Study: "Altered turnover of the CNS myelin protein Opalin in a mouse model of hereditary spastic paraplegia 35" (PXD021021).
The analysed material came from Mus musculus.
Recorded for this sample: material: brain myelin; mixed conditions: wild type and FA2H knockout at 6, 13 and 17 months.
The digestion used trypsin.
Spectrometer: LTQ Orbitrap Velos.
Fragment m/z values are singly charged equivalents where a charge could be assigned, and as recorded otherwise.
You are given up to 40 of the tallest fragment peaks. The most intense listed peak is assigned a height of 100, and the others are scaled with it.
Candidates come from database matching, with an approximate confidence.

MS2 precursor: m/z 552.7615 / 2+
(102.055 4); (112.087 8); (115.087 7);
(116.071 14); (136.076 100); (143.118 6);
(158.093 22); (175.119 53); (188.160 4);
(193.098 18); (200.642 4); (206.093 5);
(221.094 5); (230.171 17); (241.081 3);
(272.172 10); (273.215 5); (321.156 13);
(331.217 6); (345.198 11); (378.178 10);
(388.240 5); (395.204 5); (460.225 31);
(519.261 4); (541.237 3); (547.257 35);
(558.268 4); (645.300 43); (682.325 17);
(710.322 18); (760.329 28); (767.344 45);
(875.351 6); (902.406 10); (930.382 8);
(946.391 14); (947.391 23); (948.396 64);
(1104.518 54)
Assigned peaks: imm(R-NH3) (112.087), imm(Y) (136.076), y(1)-NH3 (158.093), y(1) (175.119), int. YG-CO (193.098), int. YG (221.094), whole tag (230.171), y(2)-NH3 (321.156), b(1) (345.198), y(3)-NH3 (378.178), y(3) (395.204), b(2) (460.225), a(3) (519.261), y(4)-NH3 (541.237), b(3) (547.257), y(4) (558.268), y(5) (645.300), a(4) (682.325), b(4) (710.322), y(6) (760.329), b(5) (767.344), precursor (1104.518)
First choice: [+229.1629]-DDSYGYR, probability 0.99
Modifications: a TMT 6/10/11-plex tag on the N-terminus | Molecular formula: C45[13C]4H70N11[15N]O17 | Calculated mass: 1103.5086 Da | Precursor error: -0.2 ppm | Matched intensity: 73% | Bond coverage: 6 of 6 | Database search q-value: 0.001 | Species: Mus musculus | Precursor neutral mass: 1103.508 Da | Peptide ends: one end was not made by the enzyme